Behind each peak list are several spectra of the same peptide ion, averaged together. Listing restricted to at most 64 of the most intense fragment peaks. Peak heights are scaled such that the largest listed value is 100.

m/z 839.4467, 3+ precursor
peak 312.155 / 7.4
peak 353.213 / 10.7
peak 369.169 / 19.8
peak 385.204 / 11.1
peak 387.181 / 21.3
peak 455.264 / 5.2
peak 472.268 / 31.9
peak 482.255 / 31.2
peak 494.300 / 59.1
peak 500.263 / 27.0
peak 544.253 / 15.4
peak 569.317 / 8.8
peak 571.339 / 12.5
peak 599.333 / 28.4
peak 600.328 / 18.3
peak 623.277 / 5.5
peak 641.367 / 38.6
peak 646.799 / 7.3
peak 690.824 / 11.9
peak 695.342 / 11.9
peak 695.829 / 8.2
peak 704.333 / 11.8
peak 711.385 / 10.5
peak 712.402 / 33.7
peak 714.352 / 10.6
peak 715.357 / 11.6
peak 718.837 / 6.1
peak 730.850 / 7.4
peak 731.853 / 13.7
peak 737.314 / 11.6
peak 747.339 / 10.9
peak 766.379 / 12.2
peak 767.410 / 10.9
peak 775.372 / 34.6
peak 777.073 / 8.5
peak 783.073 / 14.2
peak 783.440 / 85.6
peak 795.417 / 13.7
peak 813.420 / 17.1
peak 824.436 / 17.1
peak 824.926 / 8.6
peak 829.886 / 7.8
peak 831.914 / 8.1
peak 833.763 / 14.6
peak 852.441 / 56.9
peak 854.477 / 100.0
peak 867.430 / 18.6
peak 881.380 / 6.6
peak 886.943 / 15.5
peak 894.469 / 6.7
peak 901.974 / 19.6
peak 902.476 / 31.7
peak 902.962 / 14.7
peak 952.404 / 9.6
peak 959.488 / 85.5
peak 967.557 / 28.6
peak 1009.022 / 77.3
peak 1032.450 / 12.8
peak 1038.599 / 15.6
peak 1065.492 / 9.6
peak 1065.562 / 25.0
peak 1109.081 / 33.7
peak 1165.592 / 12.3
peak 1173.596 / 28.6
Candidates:
  GIESLVDVGGGHGGATAAIAAAFPHLK (almost certain)
Share of listed intensity explained: 76%
Backbone bonds with an ion: 16 of 26
Order taken from the database: G1-I2, G11-T16, P24-K27
Ions assigned: y8+ (854.477), y7+ (783.440), y21++ (959.488), y22++ (1009.022), y4+ (494.300), y19++ (852.441), y5+ (641.367), b18++ (775.372), y6+ (712.402), y24++ (1109.081), a5+ (472.268), y20++ isotope (902.476), b5-H2O+ (482.255), y9+ (967.557), y25++ (1173.596), b6+ (599.333), b5+ (500.263), y23++ (1065.562), b4+ (387.181), b4-H2O+ (369.169), y20++ (901.974), b20++ (867.430), b6+ isotope (600.328), b8+ (813.420), y10+ (1038.599), precursor-NH3+++ (833.763), y17++ (795.417), a6+ (571.339), b16++ (704.333), b7+ (714.352), b19++ (831.914), b17-H2O++ (730.850)

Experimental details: The sample was prepared from Zea mays. Fragmentation mode: CID.